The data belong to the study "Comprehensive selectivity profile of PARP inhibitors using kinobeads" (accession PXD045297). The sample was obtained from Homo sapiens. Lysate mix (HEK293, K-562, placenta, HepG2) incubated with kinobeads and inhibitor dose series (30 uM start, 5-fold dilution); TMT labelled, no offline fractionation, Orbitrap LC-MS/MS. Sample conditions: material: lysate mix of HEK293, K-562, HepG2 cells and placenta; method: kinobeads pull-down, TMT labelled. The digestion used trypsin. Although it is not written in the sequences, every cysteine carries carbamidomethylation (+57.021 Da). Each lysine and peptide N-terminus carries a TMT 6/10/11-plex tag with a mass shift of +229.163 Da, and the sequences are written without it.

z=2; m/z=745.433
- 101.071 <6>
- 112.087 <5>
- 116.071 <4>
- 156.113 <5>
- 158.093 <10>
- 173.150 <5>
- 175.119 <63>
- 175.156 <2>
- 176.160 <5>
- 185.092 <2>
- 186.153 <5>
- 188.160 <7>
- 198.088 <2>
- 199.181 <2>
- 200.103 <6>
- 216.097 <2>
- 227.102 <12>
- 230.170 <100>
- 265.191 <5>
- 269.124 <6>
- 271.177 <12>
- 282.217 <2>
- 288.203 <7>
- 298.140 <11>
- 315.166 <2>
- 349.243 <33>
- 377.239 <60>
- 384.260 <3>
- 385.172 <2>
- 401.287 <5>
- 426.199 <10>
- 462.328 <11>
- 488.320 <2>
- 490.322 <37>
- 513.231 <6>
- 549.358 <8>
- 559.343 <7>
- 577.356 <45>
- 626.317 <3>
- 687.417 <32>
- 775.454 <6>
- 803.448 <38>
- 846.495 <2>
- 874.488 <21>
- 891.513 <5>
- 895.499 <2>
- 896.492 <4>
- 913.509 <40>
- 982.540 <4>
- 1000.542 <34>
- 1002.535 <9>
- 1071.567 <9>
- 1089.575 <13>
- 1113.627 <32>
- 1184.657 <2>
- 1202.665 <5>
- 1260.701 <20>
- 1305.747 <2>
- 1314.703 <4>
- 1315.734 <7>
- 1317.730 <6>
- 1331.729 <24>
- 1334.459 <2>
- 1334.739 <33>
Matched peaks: 175.12 -> y1 +R, 288.20 -> y2 +L, 401.29 -> y3 +L, 488.32 -> y4 +S, 687.42 -> y6 +AQ, 913.51 -> y8 +PE, 1000.54 -> y9 +S, 1113.63 -> y10 +L, 377.24 -> b1 +F, 490.32 -> b2 +L, 577.36 -> b3 +S, 803.45 -> b5 +PE, 874.49 -> b6 +A, 1089.58 -> b8 +QS, 1202.67 -> b9 +L, 158.09 -> y1-NH3, 271.18 -> y2-NH3, 384.26 -> y3-NH3, 895.50 -> y8-H2O, 896.49 -> y8-NH3, 982.54 -> y9-H2O, 559.34 -> b3-H2O, 1071.57 -> b8-H2O, 1184.66 -> b9-H2O, 349.24 -> a1, 462.33 -> a2, 549.36 -> a3, 775.45 -> a5, 846.50 -> a6, 185.09 -> internal SP, 198.09 -> internal QS-H2O, 200.10 -> internal AQ, 216.10 -> internal QS, 227.10 -> internal PE, 298.14 -> internal PEA, 385.17 -> internal SPEA, 426.20 -> internal PEAQ, 513.23 -> internal PEAQS, 626.32 -> internal PEAQSL, 101.07 -> Imm-Q, 112.09 -> Imm-R-NH3, 230.17 -> intact tag
Rank 1: FLSPEAQSLLR
Certainty: confident, 99%
Mods: only the fixed ones
Elemental formula: C65[13C]4H113N16[15N]O19
Explained intensity: 81%
Bond coverage: 9 of 10
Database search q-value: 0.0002
Source protein: Ribosomal protein S6 kinase alpha-3 (RPS6KA3, P51812)
Residues: 290-300
Order not fixed by the main ion series: P4-E5